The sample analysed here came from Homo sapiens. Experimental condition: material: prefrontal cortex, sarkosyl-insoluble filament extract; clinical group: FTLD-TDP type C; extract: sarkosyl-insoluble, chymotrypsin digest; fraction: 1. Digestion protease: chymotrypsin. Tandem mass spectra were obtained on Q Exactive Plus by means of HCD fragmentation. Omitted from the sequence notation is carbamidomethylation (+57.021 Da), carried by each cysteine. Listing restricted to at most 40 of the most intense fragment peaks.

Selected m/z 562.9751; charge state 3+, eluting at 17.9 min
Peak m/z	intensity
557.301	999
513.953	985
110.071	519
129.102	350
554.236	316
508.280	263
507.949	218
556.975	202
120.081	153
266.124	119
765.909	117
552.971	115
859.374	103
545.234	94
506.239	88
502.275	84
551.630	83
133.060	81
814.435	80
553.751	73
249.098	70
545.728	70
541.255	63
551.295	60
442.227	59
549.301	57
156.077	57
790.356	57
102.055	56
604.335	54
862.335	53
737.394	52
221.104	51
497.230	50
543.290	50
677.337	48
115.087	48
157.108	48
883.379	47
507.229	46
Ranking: {"RGPGASRGGSPVKASRF": "probable"}
Calculated monoisotopic mass: 1685.9074 Da | Intensity explained: 27% | Bonds covered: 4 of 16 | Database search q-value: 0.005 | Protein match: Myelin-associated oligodendrocyte basic protein (MOBP, Q13875) | Position in protein: 166-182 | Observed mass: 1685.903 Da | Order not fixed by the main ion series: P3-S10, P11-K13, A14-F17
Explained peaks: 120.081 [F immonium], 442.227 [b10^2+], 556.975 [parent-18^3+], 557.301 [parent-17^3+], 604.335 [b13^2+], 737.394 [y15^2+], 765.909 [y16^2+]